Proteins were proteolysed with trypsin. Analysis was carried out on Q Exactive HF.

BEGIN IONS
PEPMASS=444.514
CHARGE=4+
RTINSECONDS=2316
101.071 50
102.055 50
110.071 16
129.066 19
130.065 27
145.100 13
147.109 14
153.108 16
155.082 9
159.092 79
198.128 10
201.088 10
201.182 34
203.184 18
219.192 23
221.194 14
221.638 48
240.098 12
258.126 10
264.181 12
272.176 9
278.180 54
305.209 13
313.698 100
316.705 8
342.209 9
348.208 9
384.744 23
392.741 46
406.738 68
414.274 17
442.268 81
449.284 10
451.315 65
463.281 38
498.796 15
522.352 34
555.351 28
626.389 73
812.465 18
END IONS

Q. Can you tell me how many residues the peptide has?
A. 10 residues.

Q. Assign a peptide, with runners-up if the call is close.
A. [+304.2054]-HIAWLAEQAK[+304.2054] 99%

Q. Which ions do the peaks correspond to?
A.
Q immonium: 101.07
E immonium: 102.06
H immonium: 110.07
W immonium: 159.09
AE internal: 201.09
b1²⁺: 221.64
b2²⁺: 278.18
tag ion: 305.21
b3²⁺: 313.70
b4²⁺: 406.74
a1: 414.27
b1: 442.27
y1: 451.32
b5²⁺: 463.28
b6²⁺: 498.80
y2: 522.35
b2: 555.35
b3: 626.39
b4: 812.47